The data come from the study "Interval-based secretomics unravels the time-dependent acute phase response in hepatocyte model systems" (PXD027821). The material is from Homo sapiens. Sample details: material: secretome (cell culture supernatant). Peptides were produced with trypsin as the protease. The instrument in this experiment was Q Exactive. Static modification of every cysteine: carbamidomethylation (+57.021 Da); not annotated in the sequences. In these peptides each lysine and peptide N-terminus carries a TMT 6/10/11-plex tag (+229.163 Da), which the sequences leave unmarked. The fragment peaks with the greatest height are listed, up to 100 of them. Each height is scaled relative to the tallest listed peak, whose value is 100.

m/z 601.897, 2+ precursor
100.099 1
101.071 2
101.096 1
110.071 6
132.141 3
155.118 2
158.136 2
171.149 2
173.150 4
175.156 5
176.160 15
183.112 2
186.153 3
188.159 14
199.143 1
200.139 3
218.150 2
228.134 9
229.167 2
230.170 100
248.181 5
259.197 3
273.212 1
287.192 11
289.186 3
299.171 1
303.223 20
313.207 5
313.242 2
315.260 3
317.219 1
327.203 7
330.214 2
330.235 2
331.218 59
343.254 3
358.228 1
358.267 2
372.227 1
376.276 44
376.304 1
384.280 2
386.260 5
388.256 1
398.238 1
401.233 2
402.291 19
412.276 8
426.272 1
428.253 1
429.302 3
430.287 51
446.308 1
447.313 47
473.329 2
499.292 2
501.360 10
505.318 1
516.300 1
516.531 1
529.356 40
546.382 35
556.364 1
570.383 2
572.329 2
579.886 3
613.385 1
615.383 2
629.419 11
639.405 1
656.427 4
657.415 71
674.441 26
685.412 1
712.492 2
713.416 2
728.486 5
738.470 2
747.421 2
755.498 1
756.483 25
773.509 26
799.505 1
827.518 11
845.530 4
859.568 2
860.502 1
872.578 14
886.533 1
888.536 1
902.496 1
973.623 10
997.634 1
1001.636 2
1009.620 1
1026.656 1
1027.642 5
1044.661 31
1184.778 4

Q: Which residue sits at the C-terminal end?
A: The residue is lysine (K).

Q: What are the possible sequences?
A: {"TVVQVAK": 0.99}

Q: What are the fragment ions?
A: Q immonium at 101.071, int. VV-28 at 171.149, int. VV at 199.143, int. VQ-28 at 200.139, int. VQ at 228.134, cleaved tag at 230.170, int. QVA at 299.171, a1 at 303.223, int. VVQ at 327.203, b1 at 331.218, y1-18 at 358.267, y1 at 376.276, int. VQVA at 398.238, a2 at 402.291, b2-18 at 412.276, int. VVQV at 426.272, y2-18 at 429.302, b2 at 430.287, y2 at 447.313, a3 at 501.360, b3 at 529.356, y3 at 546.382, a4 at 629.419, b4-18 at 639.405, y4-18 at 656.427, b4 at 657.415, y4 at 674.441, a5 at 728.486, b5-18 at 738.470, b5 at 756.483, y5 at 773.509, b6 at 827.518, y6 at 872.578

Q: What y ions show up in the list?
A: y1, y2, y3, y4, y5 and y6.

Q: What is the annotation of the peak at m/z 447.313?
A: Ion y2 is the peak at m/z 447.313: the last 2 residues (AK), charge 1+.

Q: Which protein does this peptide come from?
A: Chitinase domain-containing protein 1 (CHID1, Q9BWS9), residues 176 to 182.